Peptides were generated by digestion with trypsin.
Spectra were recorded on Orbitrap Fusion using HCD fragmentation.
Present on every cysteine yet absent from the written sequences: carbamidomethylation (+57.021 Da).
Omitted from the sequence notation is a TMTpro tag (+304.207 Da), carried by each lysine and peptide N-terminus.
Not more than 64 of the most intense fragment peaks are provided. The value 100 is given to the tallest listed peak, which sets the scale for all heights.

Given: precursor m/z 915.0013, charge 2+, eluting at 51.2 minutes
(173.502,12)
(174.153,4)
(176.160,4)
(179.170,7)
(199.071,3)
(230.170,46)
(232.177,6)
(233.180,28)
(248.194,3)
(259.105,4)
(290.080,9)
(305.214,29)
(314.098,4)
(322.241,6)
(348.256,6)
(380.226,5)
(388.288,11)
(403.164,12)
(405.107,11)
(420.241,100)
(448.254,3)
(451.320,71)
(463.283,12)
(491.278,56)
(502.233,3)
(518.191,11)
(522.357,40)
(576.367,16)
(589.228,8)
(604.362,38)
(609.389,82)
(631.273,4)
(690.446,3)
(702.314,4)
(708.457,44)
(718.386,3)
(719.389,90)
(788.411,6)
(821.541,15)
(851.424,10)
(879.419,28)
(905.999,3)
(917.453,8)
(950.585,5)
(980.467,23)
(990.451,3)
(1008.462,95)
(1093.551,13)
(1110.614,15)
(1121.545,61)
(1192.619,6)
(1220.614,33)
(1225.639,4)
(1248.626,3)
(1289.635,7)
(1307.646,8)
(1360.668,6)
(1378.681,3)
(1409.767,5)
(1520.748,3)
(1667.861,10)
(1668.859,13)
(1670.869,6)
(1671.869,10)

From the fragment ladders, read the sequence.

The precursor, m/z 915.0013 with charge state 2+, has neutral mass 1827.988 Da.

y ladder, starting at 19.018 for water plus a proton, read from the C-terminus:
y1 451.320: +432.302 = K(+304.21)
y2 522.357: +71.037 = A
y3 609.389: +87.032 = S
y4 708.457: +99.068 = V
y5 821.541: +113.084 = L/I
y6 950.585: +129.044 = E
y7 1110.614: +160.029 = C(+57.02)
y8 1225.639: +115.025 = D
y10 1409.767: +184.128 = a gap, perhaps A + L/I
How far from the last y ion to MH+? 419.23 = D with the terminal +304.21

b series, N-terminal residue first, counted from a proton (1.007):
b1 420.241: +419.234 = D with the terminal +304.21
b2 491.278: +71.037 = A
b3 604.362: +113.084 = L/I
b4 719.389: +115.027 = D
b5 879.419: +160.030 = C(+57.02)
b6 1008.462: +129.043 = E
b7 1121.545: +113.083 = L/I
b8 1220.614: +99.069 = V
b9 1307.646: +87.032 = S
b10 1378.681: +71.035 = A
What remains between the final b ion and the whole peptide (MH+, less water)? 432.30 = K(+304.21)

We match the spectrum to DALDCEIVSAK, calculated mass 1827.990 Da. The masses do not tell L from I, so that choice is not read from the ladders.

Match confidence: almost certain, 99%
Fragment matches: 420.241 = b1 | 1008.462 = b6 | 719.389 = b4 | 609.389 = y3 | 451.320 = y1 | 1121.545 = b7 | 491.278 = b2 | 708.457 = y4 | 522.357 = y2 | 604.362 = b3 | 1220.614 = b8 | 305.214 = tag ion | 879.419 = b5 | 980.467 = a6 | 576.367 = a3 | 821.541 = y5 | 1110.614 = y7 | 1093.551 = a7 | 463.283 = a2 | 403.164 = internal CEI | 405.107 = internal DCE | 518.191 = internal LDCE | 851.424 = a5 | 290.080 = internal CE | 1307.646 = b9 | 1289.635 = b9-H2O | 1360.668 = b10-H2O | 1192.619 = a8 | 950.585 = y6 | 1409.767 = y10 | 1225.639 = y8 | 990.451 = b6-H2O | 1378.681 = b10 | 502.233 = internal CEIV | 905.999 = precursor-H2O++ | 690.446 = y4-H2O